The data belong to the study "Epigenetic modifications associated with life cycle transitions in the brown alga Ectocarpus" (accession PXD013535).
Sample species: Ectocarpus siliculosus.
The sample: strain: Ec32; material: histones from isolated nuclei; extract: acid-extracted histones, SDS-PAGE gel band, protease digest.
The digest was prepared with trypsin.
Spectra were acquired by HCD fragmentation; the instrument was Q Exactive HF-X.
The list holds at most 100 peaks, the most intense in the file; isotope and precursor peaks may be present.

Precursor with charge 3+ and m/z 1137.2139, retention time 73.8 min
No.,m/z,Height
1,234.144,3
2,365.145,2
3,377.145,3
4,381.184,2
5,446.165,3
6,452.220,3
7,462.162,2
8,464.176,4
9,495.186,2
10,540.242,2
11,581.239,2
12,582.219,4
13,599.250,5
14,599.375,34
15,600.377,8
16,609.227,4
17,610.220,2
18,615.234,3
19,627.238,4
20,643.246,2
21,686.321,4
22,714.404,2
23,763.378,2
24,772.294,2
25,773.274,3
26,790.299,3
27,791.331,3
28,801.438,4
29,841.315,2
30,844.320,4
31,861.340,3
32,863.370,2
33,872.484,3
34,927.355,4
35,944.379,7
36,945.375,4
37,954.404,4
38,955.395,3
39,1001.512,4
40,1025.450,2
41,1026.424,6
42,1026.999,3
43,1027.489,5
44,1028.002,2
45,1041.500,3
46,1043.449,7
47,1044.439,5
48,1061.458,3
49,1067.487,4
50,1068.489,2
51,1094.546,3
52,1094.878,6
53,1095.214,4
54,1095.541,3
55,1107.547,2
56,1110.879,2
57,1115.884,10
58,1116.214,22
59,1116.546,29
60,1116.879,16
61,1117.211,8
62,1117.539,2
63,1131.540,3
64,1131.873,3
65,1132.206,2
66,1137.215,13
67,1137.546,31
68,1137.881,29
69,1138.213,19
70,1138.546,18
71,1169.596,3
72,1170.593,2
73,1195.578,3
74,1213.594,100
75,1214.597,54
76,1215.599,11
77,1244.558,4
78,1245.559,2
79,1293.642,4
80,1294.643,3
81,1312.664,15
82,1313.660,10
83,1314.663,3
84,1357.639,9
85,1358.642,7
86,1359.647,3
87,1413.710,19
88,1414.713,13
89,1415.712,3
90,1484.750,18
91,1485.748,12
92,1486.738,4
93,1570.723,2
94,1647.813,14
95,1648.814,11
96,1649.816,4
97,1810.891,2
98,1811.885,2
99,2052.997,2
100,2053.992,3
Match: M(ox)RVTQGC(pam)FSFLPDLSDDQIKQQVSYAMSK
Probability: 0.35
Measured neutral mass: 3408.620 Da
Ions assigned:
- 234.144: y(2)+
- 540.242: b(9)-H2O++
- 686.321: y(6)+
- 763.378: y(13)++
- 1026.999: y(18)++
- 1041.500: y(9)+
- 1115.884: prec-CH4SO+++
- 1116.214: prec-CH4SO+++ 13C
- 1116.546: prec-CH4SO+++ 13C2
- 1116.879: prec-CH4SO+++ 13C3
- 1131.540: prec-NH3+++
- 1131.873: prec-NH3+++ 13C
- 1132.206: prec-NH3+++ 13C2
- 1137.215: prec+++
- 1137.546: prec+++ 13C
- 1137.881: prec+++ 13C2
- 1138.213: prec+++ 13C3
- 1169.596: y(10)+
- 1170.593: y(10)+ 13C
- 1244.558: b(10)+
- 1245.559: b(10)+ 13C
- 1293.642: b(11)-CH4SO+
- 1294.643: b(11)-CH4SO+ 13C
- 1357.639: b(11)+
- 1358.642: b(11)+ 13C
- 1359.647: b(11)+ 13C2
- 2052.997: y(18)+
- 2053.992: y(18)+ 13C